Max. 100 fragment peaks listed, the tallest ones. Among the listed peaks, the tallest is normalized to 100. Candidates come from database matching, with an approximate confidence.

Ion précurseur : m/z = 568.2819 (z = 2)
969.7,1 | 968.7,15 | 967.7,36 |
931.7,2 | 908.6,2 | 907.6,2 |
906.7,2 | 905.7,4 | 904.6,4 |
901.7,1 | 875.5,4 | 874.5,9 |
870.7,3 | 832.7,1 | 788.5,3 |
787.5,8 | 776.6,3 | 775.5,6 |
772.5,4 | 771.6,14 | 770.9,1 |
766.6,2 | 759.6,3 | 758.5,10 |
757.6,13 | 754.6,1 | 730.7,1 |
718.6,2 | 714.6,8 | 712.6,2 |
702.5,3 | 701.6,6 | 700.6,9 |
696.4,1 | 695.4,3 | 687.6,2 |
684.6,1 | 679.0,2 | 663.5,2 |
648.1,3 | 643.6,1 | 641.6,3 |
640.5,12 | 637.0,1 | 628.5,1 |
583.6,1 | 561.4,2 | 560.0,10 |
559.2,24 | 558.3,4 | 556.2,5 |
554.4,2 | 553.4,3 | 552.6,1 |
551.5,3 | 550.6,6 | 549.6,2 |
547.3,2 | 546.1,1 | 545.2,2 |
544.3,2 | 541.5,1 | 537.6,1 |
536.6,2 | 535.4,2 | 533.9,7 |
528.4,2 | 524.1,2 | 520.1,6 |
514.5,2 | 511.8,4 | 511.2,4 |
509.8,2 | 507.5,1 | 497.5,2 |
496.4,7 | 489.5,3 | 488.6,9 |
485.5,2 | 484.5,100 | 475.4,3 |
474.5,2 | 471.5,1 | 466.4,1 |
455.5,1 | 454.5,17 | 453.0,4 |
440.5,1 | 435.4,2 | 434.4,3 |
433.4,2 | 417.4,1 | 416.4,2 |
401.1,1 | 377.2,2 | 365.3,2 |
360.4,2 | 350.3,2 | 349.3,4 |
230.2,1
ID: PAPVMGSFSSR
Confidence in the match: confident, 99%
Chemical formula: C49H78N14O15S | Monoisotopic mass: 1134.5492 Da | Mass error: +0.1 ppm | Matched intensity: 47% | Cleavages seen: 5 of 10 | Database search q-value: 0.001 | Order not fixed by the main ion series: P1-A2, P3-V4, M5-G6, S7-F8, S10-R11
Ions assigned: 349.3 = y3 | 771.6 = y7 | 967.7 = y9 | 484.5 = y9^2 | 553.4 = b6 | 787.5 = b8 | 874.5 = b9 | 640.5 = y6 or b7 | 559.2 = parent-H2O^2 | 772.5 = y7 isotope | 788.5 = b8 isotope | 875.5 = b9 isotope | 968.7 = y9 isotope

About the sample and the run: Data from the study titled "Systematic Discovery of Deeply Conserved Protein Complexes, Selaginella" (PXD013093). Derived from Selaginella moellendorffii. The sample: run type: fraction series; material: green tissue; extract: native protein extract, size exclusion chromatography; fraction: SEC fraction 26. Proteolysis: trypsin. Instrument = Orbitrap Fusion Lumos. Low-resolution MS/MS; allow 0.5 m/z on fragment masses.